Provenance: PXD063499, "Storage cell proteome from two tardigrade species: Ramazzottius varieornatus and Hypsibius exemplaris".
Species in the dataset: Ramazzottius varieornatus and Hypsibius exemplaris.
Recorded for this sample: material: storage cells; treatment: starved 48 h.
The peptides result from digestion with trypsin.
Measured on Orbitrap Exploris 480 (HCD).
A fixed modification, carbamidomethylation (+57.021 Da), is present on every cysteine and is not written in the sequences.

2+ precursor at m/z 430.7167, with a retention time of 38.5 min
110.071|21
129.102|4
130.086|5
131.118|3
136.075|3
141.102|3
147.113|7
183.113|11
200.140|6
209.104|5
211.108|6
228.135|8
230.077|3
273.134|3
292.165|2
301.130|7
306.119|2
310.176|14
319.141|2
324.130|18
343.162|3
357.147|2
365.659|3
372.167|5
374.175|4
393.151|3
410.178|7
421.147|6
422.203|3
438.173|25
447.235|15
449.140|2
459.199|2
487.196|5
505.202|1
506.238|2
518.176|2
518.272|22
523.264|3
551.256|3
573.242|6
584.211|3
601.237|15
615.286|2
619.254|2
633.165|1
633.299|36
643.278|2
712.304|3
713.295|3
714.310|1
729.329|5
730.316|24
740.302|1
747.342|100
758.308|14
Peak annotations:
* 147.113 = y1
* 310.176 = y2
* 447.235 = y3
* 518.272 = y4
* 633.299 = y5
* 747.342 = y6
* 374.175 = y6++
* 228.135 = b2
* 343.162 = b3
* 551.256 = b5
* 129.102 = y1-H2O
* 130.086 = y1-NH3
* 292.165 = y2-H2O
* 615.286 = y5-H2O
* 729.329 = y6-H2O
* 730.316 = y6-NH3
* 365.659 = y6-NH3++
* 211.108 = b2-NH3
* 200.140 = a2
* 523.264 = a5
* 422.203 = parent-NH3++
* 209.104 = int AH
* 230.077 = int ND
* 273.134 = int HY-CO
* 301.130 = int HY
* 324.130 = int DAH
* 372.167 = int AHY
* 438.173 = int NDAH
* 487.196 = int DAHY
* 110.071 = immonium H
* 136.075 = immonium Y
Candidate: INDAHYK [confident, 99%]
Modified residues: none | Monoisotopic mass: 859.4188 Da | Precursor error: +0.0 ppm | Bond coverage: 6 of 6 | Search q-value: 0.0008 | Taxon: Ramazzottius varieornatus | Termini: one end was not made by the enzyme | Residues the ladder does not order: none